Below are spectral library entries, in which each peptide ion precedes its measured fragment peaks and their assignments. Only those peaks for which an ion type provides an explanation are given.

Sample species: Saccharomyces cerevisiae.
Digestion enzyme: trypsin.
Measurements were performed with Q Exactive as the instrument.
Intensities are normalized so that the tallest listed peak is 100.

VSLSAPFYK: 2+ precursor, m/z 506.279
70.066 -> 28 immonium P
72.081 -> 75 immonium V
84.081 -> 22 immonium K-NH3
86.097 -> 100 immonium L/I
120.081 -> 37 immonium F
129.102 -> 32 y1-H2O
130.086 -> 7 y1-NH3
136.075 -> 38 immonium Y
147.112 -> 17 y1
159.112 -> 6 a2
173.127 -> 12 internal SL-CO
187.107 -> 14 b2
201.122 -> 7 internal SL
310.175 -> 5 y2
554.298 -> 29 y4
625.339 -> 5 y5
712.364 -> 20 y6
825.439 -> 6 y7
912.472 -> 5 y8
Certainty: 99%

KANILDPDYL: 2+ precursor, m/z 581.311
84.081 -> 17 immonium K-NH3
86.097 -> 60 immonium L/I
87.056 -> 3 immonium N
132.102 -> 17 y1
136.075 -> 100 immonium Y
185.092 -> 2 internal DP-CO
200.139 -> 5 b2
213.086 -> 19 internal DP
228.132 -> 2 internal NI
295.163 -> 17 y2
297.154 -> 2 b3-NH3
299.171 -> 4 internal ANI
328.111 -> 8 internal DPD
376.149 -> 7 internal PDY
399.270 -> 3 a4
427.266 -> 9 b4
489.232 -> 2 y4-H2O
507.244 -> 3 y4
512.354 -> 5 a5
540.348 -> 11 b5
637.355 -> 2 b6-H2O
638.342 -> 2 b6-NH3
655.373 -> 33 b6
867.452 -> 39 b8
1030.501 -> 5 b9
Certainty: 99%

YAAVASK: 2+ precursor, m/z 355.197
72.081 -> 6 immonium V
84.081 -> 7 immonium K-NH3
129.102 -> 8 y1-H2O
136.076 -> 100 immonium Y
143.117 -> 1 internal AV-CO
147.112 -> 9 y1
171.112 -> 5 internal AV
207.112 -> 38 a2
216.134 -> 2 y2-H2O
234.144 -> 15 y2
235.107 -> 15 b2
242.150 -> 9 internal AAV
287.170 -> 1 y3-H2O
305.182 -> 17 y3
306.144 -> 2 b3
329.180 -> 1 internal AVAS
404.252 -> 7 y4
475.287 -> 28 y5
546.324 -> 26 y6
Certainty: 99%